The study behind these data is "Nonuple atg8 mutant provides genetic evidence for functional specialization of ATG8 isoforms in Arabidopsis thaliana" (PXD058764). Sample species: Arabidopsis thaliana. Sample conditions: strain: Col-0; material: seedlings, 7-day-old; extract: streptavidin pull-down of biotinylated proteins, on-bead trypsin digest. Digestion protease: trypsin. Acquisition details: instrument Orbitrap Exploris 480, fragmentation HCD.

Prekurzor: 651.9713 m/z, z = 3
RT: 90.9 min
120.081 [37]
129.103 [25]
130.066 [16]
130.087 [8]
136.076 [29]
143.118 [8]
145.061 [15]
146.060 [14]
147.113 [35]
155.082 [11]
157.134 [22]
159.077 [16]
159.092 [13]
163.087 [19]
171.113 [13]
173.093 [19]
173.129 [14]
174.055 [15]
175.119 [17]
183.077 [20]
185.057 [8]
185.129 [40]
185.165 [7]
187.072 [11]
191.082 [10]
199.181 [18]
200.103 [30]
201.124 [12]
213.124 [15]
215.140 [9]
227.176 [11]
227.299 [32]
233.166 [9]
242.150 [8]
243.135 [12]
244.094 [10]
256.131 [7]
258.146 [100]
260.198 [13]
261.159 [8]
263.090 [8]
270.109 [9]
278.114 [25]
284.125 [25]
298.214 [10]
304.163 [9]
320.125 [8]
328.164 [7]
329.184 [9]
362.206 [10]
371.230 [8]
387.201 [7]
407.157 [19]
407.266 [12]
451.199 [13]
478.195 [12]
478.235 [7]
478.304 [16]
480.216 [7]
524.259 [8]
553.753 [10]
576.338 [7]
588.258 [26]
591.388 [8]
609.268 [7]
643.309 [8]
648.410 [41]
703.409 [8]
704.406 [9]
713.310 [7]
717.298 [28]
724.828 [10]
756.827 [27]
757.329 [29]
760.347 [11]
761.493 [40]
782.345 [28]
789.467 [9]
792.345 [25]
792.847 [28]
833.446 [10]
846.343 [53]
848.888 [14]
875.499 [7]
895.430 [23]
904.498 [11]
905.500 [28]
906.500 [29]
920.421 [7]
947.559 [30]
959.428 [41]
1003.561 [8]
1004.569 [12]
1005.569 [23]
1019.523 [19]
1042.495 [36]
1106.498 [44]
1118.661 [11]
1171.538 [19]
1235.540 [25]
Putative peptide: SGLLASW(+3.99)EFLEEHM(+15.99)ER (90%)
Modified residues: oxidation to kynurenine on W7 and oxidation on M14
Molecular formula: C85H128N22O29S
Mass error: -0.9 ppm
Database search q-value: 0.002
Protein's organism: Arabidopsis thaliana
Precursor neutral mass: 1952.892 Da
Residues whose order the peaks leave open: S1-G2
Ion assignments:
  175.119 y1
  304.163 y2
  451.199 y3
  588.258 y4
  717.298 y5
  846.343 y6
  959.428 y7
  480.216 y7^2+
  1106.498 y8
  553.753 y8^2+
  1235.540 y9
  713.310 y10^2+
  756.827 y11^2+
  792.345 y12^2+
  848.888 y13^2+
  145.061 b2
  258.146 b3
  371.230 b4
  387.201 y3-CH4SO
  524.259 y4-CH4SO
  782.345 y6-CH4SO
  895.430 y7-CH4SO
  1042.495 y8-CH4SO
  1171.538 y9-CH4SO
  609.268 y9-H2O^2+
  724.828 y11-CH4SO^2+
  760.347 y12-CH4SO^2+
  298.214 internal LLA
  407.157 internal SW(+3.99)E
  478.195 internal ASW(+3.99)E
  120.081 immonium F
  159.092 immonium W
  757.329 y11^2+ iso1
  792.847 y12^2+ iso1